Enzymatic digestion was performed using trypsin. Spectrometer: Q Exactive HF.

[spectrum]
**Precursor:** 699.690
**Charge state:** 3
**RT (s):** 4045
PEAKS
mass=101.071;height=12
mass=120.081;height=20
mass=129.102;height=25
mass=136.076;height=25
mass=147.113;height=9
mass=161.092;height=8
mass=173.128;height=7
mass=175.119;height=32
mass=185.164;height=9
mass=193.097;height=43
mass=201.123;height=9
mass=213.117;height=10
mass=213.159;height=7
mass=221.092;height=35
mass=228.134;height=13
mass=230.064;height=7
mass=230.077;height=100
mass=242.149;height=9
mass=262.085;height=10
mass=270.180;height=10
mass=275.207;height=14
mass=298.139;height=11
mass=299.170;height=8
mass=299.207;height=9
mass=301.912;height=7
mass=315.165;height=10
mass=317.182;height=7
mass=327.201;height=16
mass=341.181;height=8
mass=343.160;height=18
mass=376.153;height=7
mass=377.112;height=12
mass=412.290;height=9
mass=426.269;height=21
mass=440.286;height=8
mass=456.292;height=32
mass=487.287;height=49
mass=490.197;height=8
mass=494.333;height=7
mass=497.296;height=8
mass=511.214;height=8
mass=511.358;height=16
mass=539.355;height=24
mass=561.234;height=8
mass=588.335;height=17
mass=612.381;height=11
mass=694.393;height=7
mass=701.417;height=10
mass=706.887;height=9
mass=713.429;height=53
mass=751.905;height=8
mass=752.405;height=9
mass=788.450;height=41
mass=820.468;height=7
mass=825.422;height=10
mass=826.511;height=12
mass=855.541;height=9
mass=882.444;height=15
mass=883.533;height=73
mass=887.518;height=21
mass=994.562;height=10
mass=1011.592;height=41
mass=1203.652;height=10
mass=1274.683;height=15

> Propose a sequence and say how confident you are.
GYINM(+15.99)DIASTQVSITPDKK (99%)

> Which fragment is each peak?
147.11 (y1 +K) | 275.21 (y2 +K) | 487.29 (y4 +PD) | 588.34 (y5 +T) | 701.42 (y6 +I) | 788.45 (y7 +S) | 887.52 (y8 +V) | 1203.65 (y11 +STQ) | 1274.68 (y12 +A) | 694.39 (y13(2+) +I) | 751.91 (y14(2+) +D) | 825.42 (y15(2+) +M(+15.99)) | 882.44 (y16(2+) +N) | 221.09 (b2 +GY) | 129.10 (y1-H2O) | 193.10 (a2) | 315.17 (internal QVS) | 341.18 (internal PDK) | 376.15 (internal M(+15.99)DI) | 377.11 (internal NM(+15.99)D) | 490.20 (internal INM(+15.99)D) | 101.07 (Imm-Q) | 136.08 (Imm-Y) | 752.41 (y14(2+) isotope)

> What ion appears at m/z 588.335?
The annotation at m/z 588.335 is y5, which stands for the last 5 residues (TPDKK), charge 1+.

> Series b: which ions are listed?
b2.

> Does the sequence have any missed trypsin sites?
Yes: after K18 (1 in all).

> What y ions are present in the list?
y1, y2, y4, y5, y6, y7, y8, y11, y12, y13, y14, y15 and y16.